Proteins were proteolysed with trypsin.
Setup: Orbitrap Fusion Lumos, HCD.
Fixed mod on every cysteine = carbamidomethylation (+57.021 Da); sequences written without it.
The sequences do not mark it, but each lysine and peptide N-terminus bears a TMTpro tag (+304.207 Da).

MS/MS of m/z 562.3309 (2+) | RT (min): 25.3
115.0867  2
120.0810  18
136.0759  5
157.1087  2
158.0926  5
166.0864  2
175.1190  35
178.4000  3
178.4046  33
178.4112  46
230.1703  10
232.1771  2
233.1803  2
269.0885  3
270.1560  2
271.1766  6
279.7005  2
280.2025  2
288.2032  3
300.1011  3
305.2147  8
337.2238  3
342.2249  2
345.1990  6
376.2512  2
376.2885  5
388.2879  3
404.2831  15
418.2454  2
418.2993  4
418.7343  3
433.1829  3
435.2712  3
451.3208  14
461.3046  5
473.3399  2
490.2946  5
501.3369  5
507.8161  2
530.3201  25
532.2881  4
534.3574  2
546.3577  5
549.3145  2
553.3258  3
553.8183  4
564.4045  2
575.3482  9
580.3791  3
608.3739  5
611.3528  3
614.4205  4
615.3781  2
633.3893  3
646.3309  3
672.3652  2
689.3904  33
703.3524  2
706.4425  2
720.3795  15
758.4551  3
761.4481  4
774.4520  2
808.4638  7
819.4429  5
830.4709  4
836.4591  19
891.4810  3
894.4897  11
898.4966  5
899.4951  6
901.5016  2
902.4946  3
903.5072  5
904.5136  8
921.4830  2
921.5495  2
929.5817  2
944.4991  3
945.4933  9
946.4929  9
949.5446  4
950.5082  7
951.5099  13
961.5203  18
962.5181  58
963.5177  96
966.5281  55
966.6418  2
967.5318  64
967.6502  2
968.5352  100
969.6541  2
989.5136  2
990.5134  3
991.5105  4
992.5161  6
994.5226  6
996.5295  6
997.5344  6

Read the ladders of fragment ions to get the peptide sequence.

The precursor at m/z 562.3309 with charge 2+ has a neutral mass of 1122.647 Da.

From the C-terminus, the y series, with water plus one proton (19.018) as its origin:
y1 175.1190: +156.1012 = R
y2 288.2032: +113.0842 = L/I
y3 435.2712: +147.0680 = F
y4 549.3145: +114.0433 = N
y6 720.3795: +171.0650 = a gap (could be G + N, in either order)
From the final y ion to the whole peptide (MH+): 403.28 = V with the terminal +304.21

Reading the b ions from the N-terminus, with a proton (1.007) as the start:
b1 404.2831: +403.2758 = V with the terminal +304.21
b2 461.3046: +57.0215 = G
b3 575.3482: +114.0436 = N
b4 689.3904: +114.0422 = N
b5 836.4591: +147.0687 = F
b6 949.5446: +113.0855 = L/I
Subtracting water and the last b ion from MH+: 156.10 = R

With a calculated mass of 1122.647 Da, VGNNFLR is the matched peptide. Note that the steps do not separate L from I.

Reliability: confident
Fragment ions:
120.0810  imm(F)
157.1087  y(1)-H2O
158.0926  y(1)-NH3
175.1190  y(1)
271.1766  y(2)-NH3
288.2032  y(2)
305.2147  cleaved tag
376.2885  a(1)
404.2831  b(1)
418.2454  y(3)-NH3
433.1829  internal GNNF
435.2712  y(3)
461.3046  b(2)
532.2881  y(4)-NH3
549.3145  y(4)
553.3258  parent-H2O^2
553.8183  parent-NH3^2
575.3482  b(3)
646.3309  y(5)-NH3
672.3652  b(4)-NH3
689.3904  b(4)
703.3524  y(6)-NH3
720.3795  y(6)
808.4638  a(5)
836.4591  b(5)
921.5495  a(6)
949.5446  b(6)